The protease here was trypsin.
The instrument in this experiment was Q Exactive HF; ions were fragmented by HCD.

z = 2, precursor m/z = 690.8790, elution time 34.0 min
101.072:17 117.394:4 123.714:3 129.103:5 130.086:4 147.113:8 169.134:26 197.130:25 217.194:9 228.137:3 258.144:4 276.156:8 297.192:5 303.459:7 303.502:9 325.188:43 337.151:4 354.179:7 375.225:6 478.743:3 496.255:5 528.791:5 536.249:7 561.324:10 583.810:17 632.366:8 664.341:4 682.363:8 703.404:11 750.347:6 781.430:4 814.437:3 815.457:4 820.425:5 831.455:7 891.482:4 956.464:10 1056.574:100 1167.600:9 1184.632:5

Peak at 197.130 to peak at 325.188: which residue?
The match is glutamine (Q): gap 128.058, residue mass 128.059.

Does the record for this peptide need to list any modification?
Modifications to report: none.

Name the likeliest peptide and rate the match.
PVQPQQAASVVEK
Reliability: 0.99

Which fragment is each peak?
101.072 imm Q | 129.103 y1-H2O+ | 130.086 y1-NH3+ | 147.113 y1+ | 169.134 a2+ | 197.130 b2+ | 228.137 int(VQ) | 258.144 y2-H2O+ | 276.156 y2+ | 297.192 a3+ | 325.188 b3+ | 354.179 int(QPQ) | 375.225 y3+ | 496.255 int(PQQAA) | 528.791 y10++ | 561.324 y5+ | 583.810 y11-H2O++ | 632.366 y6+ | 682.363 prec-NH3++ | 703.404 y7+ | 814.437 y8-NH3+ | 820.425 b8+ | 831.455 y8+ | 1056.574 y10+ | 1167.600 y11-NH3+ | 1184.632 y11+

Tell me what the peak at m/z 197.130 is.
The identity of the m/z 197.130 peak is b2+: the first 2 residues (PV), charge 1+.

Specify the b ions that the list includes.
b2, b3 and b8.